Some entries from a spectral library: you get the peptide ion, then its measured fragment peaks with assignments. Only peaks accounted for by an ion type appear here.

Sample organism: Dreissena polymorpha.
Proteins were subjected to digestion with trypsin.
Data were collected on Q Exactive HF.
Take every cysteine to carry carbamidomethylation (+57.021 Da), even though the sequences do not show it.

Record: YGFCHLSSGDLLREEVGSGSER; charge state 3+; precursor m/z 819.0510
175.119 : 214 <y1>,
221.091 : 132 <b2>,
223.155 : 58 <internal HL-CO>,
251.150 : 99 <internal HL>,
270.101 : 32 <internal CH-CO>,
298.096 : 137 <internal CH>,
368.159 : 116 <b3>,
411.181 : 85 <internal CHL>,
500.195 : 34 <a4>,
528.187 : 21 <b4>,
535.256 : 17 <y5>,
553.262 : 21 <y10²⁺>,
574.247 : 21 <y6-H2O>,
592.267 : 119 <y6>,
637.254 : 154 <a5>,
665.245 : 146 <b5>,
666.352 : 535 <y12²⁺>,
691.337 : 144 <y7>,
696.663 : 92 <y19³⁺>,
750.337 : 107 <a6>,
752.366 : 90 <y14²⁺>,
778.335 : 172 <b6>,
795.887 : 161 <y15²⁺>,
809.875 : 27 <b14-NH3²⁺>,
813.375 : 61 <prec-NH3³⁺>,
830.397 : 24 <y16-H2O²⁺>,
830.892 : 29 <y16-NH3²⁺>,
839.406 : 999 <y16²⁺>,
865.366 : 23 <b7>,
882.908 : 24 <b15²⁺>,
886.953 : 21 <y17-H2O²⁺>,
887.439 : 71 <y17-NH3²⁺>,
895.950 : 619 <y17²⁺>,
949.418 : 80 <y9>,
955.467 : 21 <y18-H2O²⁺>,
955.971 : 34 <y18-NH3²⁺>,
964.477 : 482 <y18²⁺>,
1035.990 : 26 <y19-NH3²⁺>,
1044.494 : 125 <y19²⁺>,
1088.497 : 30 <y10-NH3>,
1124.448 : 33 <b10>,
1201.579 : 24 <y11-NH3>,
1237.547 : 26 <b11>
Conf.: 0.99

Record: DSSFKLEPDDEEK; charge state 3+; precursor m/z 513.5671
120.081 : 211 <immonium F>,
129.102 : 999 <y1-H2O>,
130.086 : 101 <y1-NH3>,
147.113 : 155 <y1>,
175.071 : 624 <a2>,
185.056 : 132 <b2-H2O>,
185.091 : 21 <internal PD-CO>,
203.067 : 173 <b2>,
213.087 : 67 <internal PD>,
231.060 : 32 <internal DD>,
245.077 : 35 <internal DE>,
258.145 : 172 <y2-H2O>,
272.087 : 98 <b3-H2O>,
276.159 : 118 <y2>,
290.099 : 19 <b3>,
328.114 : 144 <internal PDD>,
345.193 : 27 <internal SFK-H2O>,
360.104 : 30 <internal DDE>,
363.201 : 22 <internal SFK>,
366.656 : 175 <y6²⁺>,
371.231 : 33 <internal KLE>,
374.117 : 24 <internal DEE>,
387.188 : 120 <y3-H2O>,
405.197 : 67 <y3>,
419.156 : 32 <b4-H2O>,
437.165 : 20 <b4>,
457.160 : 129 <internal EPDD>,
476.285 : 105 <internal SFKL>,
518.295 : 23 <internal FKLE>,
520.224 : 184 <y4>,
551.766 : 77 <y9²⁺>,
586.196 : 95 <internal PDDEE>,
625.304 : 22 <y10²⁺>,
635.251 : 223 <y5>,
660.335 : 82 <b6-H2O>,
678.342 : 39 <b6>,
714.293 : 66 <y6-H2O>,
732.304 : 579 <y6>,
843.338 : 124 <y7-H2O>,
861.351 : 105 <y7>,
974.430 : 200 <y8>,
1102.529 : 27 <y9>
Conf.: 0.99